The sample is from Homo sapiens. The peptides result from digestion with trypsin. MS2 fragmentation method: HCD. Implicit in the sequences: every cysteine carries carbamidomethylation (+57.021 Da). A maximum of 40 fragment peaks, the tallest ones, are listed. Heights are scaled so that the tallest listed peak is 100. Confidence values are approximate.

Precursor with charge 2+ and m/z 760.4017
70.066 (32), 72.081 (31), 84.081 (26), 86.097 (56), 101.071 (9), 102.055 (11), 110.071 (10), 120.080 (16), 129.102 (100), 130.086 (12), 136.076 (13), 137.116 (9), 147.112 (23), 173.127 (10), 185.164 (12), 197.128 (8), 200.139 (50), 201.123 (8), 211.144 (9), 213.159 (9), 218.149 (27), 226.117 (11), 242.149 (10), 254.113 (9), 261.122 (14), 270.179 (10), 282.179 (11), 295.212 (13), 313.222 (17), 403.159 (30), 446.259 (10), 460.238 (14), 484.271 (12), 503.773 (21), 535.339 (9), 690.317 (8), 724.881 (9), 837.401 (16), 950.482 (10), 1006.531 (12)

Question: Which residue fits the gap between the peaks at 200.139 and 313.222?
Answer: They sit 113.083 apart, and that matches leucine or isoleucine (L/I) (residue mass 113.084).

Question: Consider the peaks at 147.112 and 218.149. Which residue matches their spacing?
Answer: The spacing of 71.037 matches alanine (A), whose residue mass is 71.037.

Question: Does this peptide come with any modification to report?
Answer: Yes, the peptide bears deamidation on Q8.

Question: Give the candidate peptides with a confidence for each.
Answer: AKLEQLFQ(deam)DEVAK
Certainty: very high
Runners-up: none

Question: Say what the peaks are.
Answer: 147.112 (y1), 218.149 (y2), 446.259 (y4), 837.401 (y7), 950.482 (y8), 724.881 (y12^2), 200.139 (b2), 313.222 (b3), 129.102 (y1-18), 130.086 (y1-17), 201.123 (y2-17), 295.212 (b3-18), 242.149 (int(QL)), 484.271 (int(LEQL)), 72.081 (immonium V), 84.081 (immonium K-17), 86.097 (immonium L/I), 101.071 (immonium Q), 102.055 (immonium E), 120.080 (immonium F)

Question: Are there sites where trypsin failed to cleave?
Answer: 1, C-terminal to K2.

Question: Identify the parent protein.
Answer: Plectin (PLEC, Q15149), residues 2651 to 2663.

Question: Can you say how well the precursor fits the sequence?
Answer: theoretical_mz=760.4038; error=-2.7 ppm.